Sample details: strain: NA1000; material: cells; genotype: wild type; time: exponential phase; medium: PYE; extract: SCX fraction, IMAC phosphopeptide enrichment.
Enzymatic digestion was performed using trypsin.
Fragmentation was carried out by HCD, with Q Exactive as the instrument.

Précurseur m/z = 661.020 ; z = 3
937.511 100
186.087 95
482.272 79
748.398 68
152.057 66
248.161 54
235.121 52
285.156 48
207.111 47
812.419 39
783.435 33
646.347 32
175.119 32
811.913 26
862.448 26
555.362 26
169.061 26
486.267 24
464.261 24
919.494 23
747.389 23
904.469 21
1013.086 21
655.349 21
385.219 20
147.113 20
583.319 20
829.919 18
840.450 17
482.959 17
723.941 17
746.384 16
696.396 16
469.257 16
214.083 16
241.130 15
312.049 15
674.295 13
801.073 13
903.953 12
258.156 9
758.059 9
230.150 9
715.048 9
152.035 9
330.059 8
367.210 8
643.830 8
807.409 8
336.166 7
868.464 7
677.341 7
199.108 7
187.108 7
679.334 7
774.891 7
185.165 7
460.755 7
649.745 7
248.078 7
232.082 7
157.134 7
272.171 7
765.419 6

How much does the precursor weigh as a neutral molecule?
Using (m/z − 1.00728) × 3, the mass is 1980.038 Da.

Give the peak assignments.
482.272: int RVEP
748.398: y13++
235.121: b4-NH3++
812.419: b14++ iso1
783.435: b7+
175.119: y1+
811.913: b14++
862.448: y15++
486.267: b4+
747.389: b13++
655.349: prec-NH3+++
385.219: int RVE
583.319: b5+
696.396: b6+
241.130: b2-NH3+
903.953: b16++
258.156: b2+
367.210: int RVE-H2O
868.464: b15++
765.419: b7-H2O+

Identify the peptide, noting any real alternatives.
TRVEPLSPAQREEEIAR
ID confidence: high

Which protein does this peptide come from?
DNA repair protein RecN (CCNA_02062, A0A0H3C835), residues 529 to 545.